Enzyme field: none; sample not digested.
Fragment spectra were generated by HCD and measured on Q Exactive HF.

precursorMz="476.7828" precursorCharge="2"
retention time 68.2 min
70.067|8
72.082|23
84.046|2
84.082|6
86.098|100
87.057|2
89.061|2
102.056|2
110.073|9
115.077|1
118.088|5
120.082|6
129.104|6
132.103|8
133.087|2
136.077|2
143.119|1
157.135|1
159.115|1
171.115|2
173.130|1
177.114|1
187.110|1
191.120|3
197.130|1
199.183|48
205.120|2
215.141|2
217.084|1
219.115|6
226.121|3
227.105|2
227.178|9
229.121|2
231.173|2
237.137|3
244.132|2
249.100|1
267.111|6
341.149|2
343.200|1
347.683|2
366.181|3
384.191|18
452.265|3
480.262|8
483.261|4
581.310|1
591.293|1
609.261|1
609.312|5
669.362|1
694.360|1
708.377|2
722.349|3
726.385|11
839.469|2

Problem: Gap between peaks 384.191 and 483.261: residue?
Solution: The separation is 99.070, consistent with valine (V) at residue mass 99.068.

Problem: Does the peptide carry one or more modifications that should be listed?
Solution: No modification to report.

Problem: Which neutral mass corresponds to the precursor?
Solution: Applying (m/z − 1.00728) × 2 yields 951.551 Da.

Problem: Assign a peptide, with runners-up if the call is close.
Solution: LLGSVVHEV (99%)

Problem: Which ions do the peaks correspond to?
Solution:
immonium L/I	86.098
a_2	199.183
immonium V	72.082
y_3	384.191
y_7	726.385
immonium H	110.073
b_2	227.178
internal HE	267.111
y_1	118.088
y_4	483.261
internal VH	237.137
y_3-H2O	366.181
internal GSV-H2O	226.121
internal GSV	244.132
y_8	839.469
internal LG	171.115
immonium E-H2O	84.046
immonium E	102.056
y_7-H2O	708.377
y_2-H2O	229.121
y_6	669.362
internal GSVV	343.200
internal SV-CO	159.115
internal SV	187.110
internal HE-H2O	249.100
internal LG-CO	143.119

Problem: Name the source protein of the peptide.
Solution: Transport and Golgi organization protein 6 homolog (TANGO6, Q9C0B7), residues 991 to 999.

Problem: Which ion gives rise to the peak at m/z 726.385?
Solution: m/z 726.385 is y_7: the last 7 residues (GSVVHEV), charge 1+.

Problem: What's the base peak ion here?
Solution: m/z 86.098 = immonium L/I; the immonium ion of leucine or isoleucine.

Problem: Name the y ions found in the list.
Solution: y1, y3, y4, y6, y7 and y8.